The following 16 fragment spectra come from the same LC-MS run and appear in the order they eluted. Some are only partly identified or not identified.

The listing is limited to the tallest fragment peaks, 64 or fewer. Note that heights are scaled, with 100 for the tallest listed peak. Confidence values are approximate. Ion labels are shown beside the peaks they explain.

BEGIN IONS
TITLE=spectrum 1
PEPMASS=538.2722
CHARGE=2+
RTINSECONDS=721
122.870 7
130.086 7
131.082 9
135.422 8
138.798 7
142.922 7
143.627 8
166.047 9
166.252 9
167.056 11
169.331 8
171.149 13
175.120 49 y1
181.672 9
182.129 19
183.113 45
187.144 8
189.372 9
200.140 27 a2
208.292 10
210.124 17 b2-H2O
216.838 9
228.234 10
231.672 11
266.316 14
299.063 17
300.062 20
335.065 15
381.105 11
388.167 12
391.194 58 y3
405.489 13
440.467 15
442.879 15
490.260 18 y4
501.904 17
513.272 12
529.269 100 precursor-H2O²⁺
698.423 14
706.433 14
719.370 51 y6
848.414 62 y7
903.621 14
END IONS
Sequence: QVETQVSER
Match probability: 85%
Also possible: none close
Calculated monoisotopic mass: 1074.5306 Da; Matched intensity: 47%; Backbone bonds with an ion: 5 of 8; Protein: Heat-inducible transcription repressor HrcA (hrcA, A0A2K8UEU1)

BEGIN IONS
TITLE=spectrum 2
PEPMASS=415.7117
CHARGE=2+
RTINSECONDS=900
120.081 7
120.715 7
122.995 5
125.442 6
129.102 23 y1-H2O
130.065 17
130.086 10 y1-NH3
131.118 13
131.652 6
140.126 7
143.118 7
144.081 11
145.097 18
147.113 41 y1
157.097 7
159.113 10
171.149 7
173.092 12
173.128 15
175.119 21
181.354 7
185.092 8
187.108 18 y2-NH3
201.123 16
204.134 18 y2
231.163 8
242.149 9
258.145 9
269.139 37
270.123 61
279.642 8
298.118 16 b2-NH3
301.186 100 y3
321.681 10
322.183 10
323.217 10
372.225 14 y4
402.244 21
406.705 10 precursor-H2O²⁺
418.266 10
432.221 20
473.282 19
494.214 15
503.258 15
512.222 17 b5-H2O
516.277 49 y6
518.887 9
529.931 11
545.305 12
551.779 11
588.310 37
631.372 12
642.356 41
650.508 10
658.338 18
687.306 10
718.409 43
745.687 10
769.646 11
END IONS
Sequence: QWGSAPGK
Match probability: 90%
Also possible: none close
Calculated monoisotopic mass: 829.4083 Da; Matched intensity: 31%; Backbone bonds with an ion: 5 of 7; Protein: magnesium chelatase (THSYN_31425, A0A2K8UIS5)

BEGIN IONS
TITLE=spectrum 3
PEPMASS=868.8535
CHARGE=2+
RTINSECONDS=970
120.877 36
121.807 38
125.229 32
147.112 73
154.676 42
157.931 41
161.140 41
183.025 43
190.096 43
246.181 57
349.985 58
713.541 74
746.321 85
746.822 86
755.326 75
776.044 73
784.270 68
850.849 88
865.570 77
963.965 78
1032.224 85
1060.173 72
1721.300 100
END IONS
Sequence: no confident match

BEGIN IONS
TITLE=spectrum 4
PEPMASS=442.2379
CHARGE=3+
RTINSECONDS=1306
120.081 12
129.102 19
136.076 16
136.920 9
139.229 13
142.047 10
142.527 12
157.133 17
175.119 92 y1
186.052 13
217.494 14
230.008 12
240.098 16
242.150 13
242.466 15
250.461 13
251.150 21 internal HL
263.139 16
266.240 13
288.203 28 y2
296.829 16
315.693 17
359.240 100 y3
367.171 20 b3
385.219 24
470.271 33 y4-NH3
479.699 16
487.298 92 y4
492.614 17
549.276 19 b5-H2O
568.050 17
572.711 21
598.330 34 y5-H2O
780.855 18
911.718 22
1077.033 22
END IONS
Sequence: TQHLSAAEQALR
Match probability: 90%
Also possible: none close
Calculated monoisotopic mass: 1323.6895 Da; Matched intensity: 51%; Backbone bonds with an ion: 5 of 11; Protein: NADP-dependent malic enzyme (THSYN_19390, A0A2K8UBD7)

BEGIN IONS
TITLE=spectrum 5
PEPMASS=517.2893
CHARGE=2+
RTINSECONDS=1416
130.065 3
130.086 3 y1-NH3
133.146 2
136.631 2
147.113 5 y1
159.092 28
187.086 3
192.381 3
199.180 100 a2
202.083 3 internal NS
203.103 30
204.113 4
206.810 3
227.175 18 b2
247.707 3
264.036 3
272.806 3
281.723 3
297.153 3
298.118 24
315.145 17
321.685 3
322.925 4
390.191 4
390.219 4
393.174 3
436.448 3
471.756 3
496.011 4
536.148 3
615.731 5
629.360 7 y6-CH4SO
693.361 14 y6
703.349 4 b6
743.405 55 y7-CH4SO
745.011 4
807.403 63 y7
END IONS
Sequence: LINSQM(ox)ALK
Match probability: 65%
Also possible: none close

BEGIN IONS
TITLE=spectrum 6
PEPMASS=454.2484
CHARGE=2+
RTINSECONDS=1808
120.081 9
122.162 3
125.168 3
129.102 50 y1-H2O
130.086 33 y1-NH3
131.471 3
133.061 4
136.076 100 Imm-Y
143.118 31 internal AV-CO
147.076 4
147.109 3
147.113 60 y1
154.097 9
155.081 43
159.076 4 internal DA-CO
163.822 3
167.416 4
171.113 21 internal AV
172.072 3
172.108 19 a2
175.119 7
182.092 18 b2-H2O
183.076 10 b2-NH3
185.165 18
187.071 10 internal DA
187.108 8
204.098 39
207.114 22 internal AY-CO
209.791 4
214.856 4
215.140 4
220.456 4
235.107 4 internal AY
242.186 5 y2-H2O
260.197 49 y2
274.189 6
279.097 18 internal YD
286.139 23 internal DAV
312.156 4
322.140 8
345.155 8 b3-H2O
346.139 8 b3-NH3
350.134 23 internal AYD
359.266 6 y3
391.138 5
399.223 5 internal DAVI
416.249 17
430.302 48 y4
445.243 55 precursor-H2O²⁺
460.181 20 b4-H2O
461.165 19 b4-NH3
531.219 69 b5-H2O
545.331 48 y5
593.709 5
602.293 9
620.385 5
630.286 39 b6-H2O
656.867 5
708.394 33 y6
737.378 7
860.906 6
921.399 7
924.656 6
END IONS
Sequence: QAYDAVIK
Match probability: 99%
Also possible: none close
Calculated monoisotopic mass: 906.4811 Da; Matched intensity: 76%; Backbone bonds with an ion: 6 of 7; Protein: Periplasmic chaperone PpiD (THSYN_17745, A0A2K8UAK7)

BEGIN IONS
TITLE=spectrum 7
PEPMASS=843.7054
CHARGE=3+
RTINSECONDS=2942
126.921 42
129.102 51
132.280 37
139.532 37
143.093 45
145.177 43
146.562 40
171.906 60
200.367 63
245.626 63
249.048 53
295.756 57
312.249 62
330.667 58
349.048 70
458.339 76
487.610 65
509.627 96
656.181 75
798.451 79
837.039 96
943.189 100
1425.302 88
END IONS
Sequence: unidentified

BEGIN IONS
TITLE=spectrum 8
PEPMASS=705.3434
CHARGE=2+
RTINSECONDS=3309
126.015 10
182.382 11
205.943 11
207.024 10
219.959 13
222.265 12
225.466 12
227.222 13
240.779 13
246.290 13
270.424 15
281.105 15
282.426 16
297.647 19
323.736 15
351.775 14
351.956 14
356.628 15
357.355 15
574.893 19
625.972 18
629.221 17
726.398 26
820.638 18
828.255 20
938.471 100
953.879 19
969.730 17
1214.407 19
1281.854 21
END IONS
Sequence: not identified

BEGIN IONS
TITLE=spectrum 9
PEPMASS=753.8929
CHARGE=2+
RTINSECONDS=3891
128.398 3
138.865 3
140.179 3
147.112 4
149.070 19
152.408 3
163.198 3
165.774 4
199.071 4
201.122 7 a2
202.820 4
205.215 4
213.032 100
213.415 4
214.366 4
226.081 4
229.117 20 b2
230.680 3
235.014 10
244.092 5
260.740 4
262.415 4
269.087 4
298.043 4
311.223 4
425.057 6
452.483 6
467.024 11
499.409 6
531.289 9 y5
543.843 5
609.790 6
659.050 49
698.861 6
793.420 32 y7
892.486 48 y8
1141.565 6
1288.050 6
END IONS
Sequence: LDESGIVYVGAEVR
Match probability: 70%
Also possible: none close

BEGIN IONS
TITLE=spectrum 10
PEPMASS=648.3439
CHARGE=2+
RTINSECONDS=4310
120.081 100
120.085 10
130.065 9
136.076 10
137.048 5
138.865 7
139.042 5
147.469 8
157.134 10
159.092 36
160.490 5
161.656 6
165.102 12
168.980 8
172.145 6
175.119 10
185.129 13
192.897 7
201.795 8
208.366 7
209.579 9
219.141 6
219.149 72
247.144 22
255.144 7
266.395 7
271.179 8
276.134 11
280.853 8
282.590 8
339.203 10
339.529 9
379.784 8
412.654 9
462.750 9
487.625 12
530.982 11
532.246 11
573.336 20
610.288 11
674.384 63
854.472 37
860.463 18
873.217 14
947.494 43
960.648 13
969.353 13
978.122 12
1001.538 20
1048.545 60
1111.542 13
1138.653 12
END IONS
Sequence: unknown

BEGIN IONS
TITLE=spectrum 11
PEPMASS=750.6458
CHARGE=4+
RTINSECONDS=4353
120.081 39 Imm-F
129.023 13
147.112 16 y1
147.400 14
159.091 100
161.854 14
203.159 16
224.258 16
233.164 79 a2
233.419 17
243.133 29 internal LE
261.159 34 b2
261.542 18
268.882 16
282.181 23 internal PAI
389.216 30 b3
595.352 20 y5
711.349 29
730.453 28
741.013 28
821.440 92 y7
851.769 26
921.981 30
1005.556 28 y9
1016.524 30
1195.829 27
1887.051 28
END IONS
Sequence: FLQLLETGQQGPDHPVHPAIPETAYLK
Match probability: 60%
Also possible: none close

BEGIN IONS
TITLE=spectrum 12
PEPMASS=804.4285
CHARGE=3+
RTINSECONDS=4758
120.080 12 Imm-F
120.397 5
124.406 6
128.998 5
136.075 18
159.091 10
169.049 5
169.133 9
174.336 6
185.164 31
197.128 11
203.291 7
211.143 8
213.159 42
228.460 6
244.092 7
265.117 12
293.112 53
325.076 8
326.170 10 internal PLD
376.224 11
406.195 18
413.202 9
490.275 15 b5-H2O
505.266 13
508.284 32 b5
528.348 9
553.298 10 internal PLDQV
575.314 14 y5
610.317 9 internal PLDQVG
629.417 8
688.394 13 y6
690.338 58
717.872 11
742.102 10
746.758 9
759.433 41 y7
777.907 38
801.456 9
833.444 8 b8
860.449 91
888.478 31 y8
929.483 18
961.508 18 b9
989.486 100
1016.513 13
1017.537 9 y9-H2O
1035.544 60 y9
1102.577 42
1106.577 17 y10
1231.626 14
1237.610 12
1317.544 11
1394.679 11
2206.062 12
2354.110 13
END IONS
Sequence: VGHTLPLDQVGSTAFEAINQSVK
Match probability: 90%
Also possible: none close
Calculated monoisotopic mass: 2410.2492 Da; Matched intensity: 28%; Backbone bonds with an ion: 9 of 22; Protein: TonB-dependent receptor (THSYN_07275, A0A2K8U5B6)
Likely interfering peptide: VLYEIEGISEDLAR (2+, m/z 803.92): 213.16 is b2, 376.22 is b3, 505.27 is b4, 690.34 is y6, 860.45 is y8, 989.49 is y9, 1102.58 is y10, 1394.68 is y12

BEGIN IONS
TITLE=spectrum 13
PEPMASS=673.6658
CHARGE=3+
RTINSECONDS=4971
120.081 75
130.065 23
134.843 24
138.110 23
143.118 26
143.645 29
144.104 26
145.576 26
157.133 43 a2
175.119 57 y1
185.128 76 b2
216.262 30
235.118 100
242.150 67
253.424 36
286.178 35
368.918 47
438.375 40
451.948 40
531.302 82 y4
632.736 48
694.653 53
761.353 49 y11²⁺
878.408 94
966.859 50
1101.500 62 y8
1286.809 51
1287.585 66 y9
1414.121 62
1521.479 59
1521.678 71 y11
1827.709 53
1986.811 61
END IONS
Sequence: IAAELPHWYYEDGWLR
Match probability: 90%
Also possible: none close
Calculated monoisotopic mass: 2017.9686 Da; Matched intensity: 30%; Backbone bonds with an ion: 6 of 15; Protein: 4a-hydroxytetrahydrobiopterin dehydratase (THSYN_31700, A0A2K8UIV0)

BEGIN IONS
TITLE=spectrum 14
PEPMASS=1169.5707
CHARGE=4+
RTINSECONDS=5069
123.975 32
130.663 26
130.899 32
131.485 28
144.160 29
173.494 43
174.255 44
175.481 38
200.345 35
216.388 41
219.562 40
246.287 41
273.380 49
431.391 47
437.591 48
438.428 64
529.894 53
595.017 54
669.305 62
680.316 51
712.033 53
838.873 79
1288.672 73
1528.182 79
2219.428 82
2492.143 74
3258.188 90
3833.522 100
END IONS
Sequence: no confident match

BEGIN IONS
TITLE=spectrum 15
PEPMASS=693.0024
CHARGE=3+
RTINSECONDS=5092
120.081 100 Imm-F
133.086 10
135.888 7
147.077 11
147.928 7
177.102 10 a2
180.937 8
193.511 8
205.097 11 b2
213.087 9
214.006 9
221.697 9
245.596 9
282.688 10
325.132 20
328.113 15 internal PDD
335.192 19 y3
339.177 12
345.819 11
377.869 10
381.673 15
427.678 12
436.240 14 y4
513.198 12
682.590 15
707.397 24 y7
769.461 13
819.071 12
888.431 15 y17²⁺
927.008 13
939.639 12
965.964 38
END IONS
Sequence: FGPDDPSHLADFAASLTTSK
Match probability: 90%
Also possible: none close
Calculated monoisotopic mass: 2075.9800 Da; Matched intensity: 41%; Backbone bonds with an ion: 5 of 19; Protein: Lon protease (lon, A0A2K8U2A6)

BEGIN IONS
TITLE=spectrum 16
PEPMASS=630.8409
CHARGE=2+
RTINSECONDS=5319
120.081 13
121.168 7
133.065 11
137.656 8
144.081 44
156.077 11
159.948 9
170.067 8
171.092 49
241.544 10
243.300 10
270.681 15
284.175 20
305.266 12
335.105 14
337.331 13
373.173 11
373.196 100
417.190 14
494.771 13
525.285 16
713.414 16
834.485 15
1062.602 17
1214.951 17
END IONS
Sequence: not identified

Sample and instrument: Sample source (organism): Candidatus Thiodictyon syntrophicum str. Cad16. The proteins had been digested by trypsin. Instrument: Q Exactive (fragmentation by HCD).